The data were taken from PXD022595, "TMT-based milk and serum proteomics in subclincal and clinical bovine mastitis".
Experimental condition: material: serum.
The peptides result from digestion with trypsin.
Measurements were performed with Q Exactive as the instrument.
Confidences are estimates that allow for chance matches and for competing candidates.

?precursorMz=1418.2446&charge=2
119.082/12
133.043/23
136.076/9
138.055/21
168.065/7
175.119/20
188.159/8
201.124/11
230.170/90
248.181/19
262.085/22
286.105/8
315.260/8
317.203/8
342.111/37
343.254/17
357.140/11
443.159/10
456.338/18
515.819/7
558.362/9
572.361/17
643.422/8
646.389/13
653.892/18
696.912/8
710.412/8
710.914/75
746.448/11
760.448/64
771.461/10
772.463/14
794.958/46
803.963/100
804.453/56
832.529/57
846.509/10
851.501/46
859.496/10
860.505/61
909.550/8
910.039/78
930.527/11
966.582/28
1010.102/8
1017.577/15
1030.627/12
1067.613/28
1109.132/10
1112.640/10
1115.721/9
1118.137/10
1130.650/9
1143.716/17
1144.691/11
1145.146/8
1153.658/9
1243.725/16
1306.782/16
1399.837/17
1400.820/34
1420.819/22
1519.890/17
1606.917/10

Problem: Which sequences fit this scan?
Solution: (tmt)-STGK(tmt)PTLYNVSLVLSDTASTC(cam)Y
Match confidence: 99%

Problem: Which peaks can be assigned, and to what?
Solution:
342.111,y2
443.159,y3
317.203,b1
832.529,b4
1030.627,b6
1143.716,b7
1306.782,b8
1420.819,b9
1519.890,b10
1606.917,b11
803.963,b11++
860.505,b12++
910.039,b13++
966.582,b14++
1010.102,b15++
1067.613,b16++
1118.137,b17++
1153.658,b18++
794.958,b11-H2O++
851.501,b12-H2O++
1109.132,b17-H2O++
1145.146,b18-NH3++
1115.721,a7
201.124,int SL
262.085,int TC(cam)
133.043,imm C(cam)
136.076,imm Y
230.170,whole tag